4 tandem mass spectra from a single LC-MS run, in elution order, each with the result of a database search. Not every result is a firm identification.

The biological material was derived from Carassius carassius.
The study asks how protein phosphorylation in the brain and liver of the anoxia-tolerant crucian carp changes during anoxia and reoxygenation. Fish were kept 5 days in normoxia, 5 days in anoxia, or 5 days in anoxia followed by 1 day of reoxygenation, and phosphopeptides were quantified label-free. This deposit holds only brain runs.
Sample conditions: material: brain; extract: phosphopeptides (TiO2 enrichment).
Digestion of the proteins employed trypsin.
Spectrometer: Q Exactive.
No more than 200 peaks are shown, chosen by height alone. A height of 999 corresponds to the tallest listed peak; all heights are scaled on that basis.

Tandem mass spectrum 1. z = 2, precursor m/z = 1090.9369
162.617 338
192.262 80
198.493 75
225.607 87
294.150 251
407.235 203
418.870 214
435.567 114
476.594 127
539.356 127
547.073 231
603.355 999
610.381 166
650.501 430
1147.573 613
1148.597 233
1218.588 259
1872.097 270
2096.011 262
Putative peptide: S[+79.9663]YSEEDGDAGSSQNAPVLM[+15.9949]K
Match probability: 0.25
Next best: SYS[+79.9663]EEDGDAGSSQNAPVLM[+15.9949]K, 0.20; SY[+79.9663]SEEDGDAGSSQNAPVLM[+15.9949]K, 0.05
Neutral mass: 2179.859 Da
Fragment assignments, assuming the first:
294.15	y2
407.24	y3
603.36	y5
1147.57	y11
539.36	y5-CH4SO

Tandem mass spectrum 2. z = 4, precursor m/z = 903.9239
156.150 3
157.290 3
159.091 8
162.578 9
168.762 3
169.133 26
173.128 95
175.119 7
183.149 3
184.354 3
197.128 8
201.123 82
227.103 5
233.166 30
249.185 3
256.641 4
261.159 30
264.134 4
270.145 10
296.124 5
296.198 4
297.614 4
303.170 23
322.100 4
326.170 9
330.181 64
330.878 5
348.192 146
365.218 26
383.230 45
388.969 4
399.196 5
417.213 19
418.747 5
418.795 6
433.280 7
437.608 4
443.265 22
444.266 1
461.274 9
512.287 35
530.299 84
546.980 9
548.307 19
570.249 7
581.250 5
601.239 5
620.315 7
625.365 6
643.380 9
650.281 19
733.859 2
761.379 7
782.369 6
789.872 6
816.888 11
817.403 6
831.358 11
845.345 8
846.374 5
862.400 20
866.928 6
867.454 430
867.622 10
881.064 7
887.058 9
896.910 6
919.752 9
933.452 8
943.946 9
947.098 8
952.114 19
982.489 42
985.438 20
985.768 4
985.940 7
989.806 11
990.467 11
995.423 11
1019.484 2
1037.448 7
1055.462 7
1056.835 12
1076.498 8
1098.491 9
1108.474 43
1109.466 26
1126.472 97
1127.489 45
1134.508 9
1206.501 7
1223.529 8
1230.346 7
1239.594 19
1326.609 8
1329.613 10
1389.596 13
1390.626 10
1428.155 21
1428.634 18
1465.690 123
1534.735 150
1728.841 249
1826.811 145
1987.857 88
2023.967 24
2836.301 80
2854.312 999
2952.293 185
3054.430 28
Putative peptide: SLFLSIPVENFEDHSAPPS[+79.9663]PEEKDPGFFMLR
Match probability: 0.90
Neutral mass: 3611.666 Da
Stretches of unproven order: S1-L2, P7-A16, P17-E21, E22-K23, P25-L30
Fragment assignments:
175.12	y1
867.45	y7
982.49	y8
620.32	y10²⁺
1826.81	y15
2952.29	y25
201.12	b2
348.19	b3
461.27	b4
548.31	b5
1534.74	y13-H3PO4
1728.84	y15-H3PO4
2023.97	y18-H3PO4
2854.31	y25-H3PO4
3054.43	y27-H3PO4
330.18	b3-H2O
443.27	b4-H2O
530.30	b5-H2O
643.38	b6-H2O
933.45	b17-H2O²⁺
173.13	a2
433.28	a4
169.13	internal-PV-CO
197.13	internal-PV
227.10	internal-PE
233.17	internal-LF-CO
261.16	internal-LF
326.17	internal-PVE
444.27	b4-H2O isotope

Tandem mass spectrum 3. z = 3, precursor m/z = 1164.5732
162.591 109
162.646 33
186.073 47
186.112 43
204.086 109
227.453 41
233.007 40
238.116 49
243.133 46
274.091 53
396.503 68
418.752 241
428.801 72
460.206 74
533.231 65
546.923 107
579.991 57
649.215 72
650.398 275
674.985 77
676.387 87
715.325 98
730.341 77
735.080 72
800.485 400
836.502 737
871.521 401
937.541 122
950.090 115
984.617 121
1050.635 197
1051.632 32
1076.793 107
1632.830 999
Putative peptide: IQSGDDVASSVDSVVAVTEPSS[+79.9663]PAEIAPSVASIVK
Match probability: 0.50
Next best: IQSGDDVASSVDSVVAVTEPS[+79.9663]SPAEIAPSVASIVK, 0.10
Neutral mass: 3490.698 Da
Fragment assignments, assuming the first:
800.49	y8
871.52	y9
984.62	y10
1632.83	y16
715.33	b7

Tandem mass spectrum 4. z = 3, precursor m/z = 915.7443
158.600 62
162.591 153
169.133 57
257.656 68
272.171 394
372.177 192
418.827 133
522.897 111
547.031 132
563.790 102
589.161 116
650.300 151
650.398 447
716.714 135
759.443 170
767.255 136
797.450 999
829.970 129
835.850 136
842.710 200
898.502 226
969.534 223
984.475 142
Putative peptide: S[+79.9663]NSSDIT[+79.9663]PPVLSAMSEATPVSIEPR
Match probability: 0.20
Next best: SNSS[+79.9663]DIT[+79.9663]PPVLSAMSEATPVSIEPR, 0.10; SNS[+79.9663]SDIT[+79.9663]PPVLSAMSEATPVSIEPR, 0.10; SNSSDIT[+79.9663]PPVLSAMS[+79.9663]EATPVSIEPR, 0.10
Neutral mass: 2744.211 Da
Fragment assignments, assuming the first:
272.17	y2
257.66	y4²⁺
797.45	y7
898.50	y8
969.53	y9
767.26	b7-H3PO4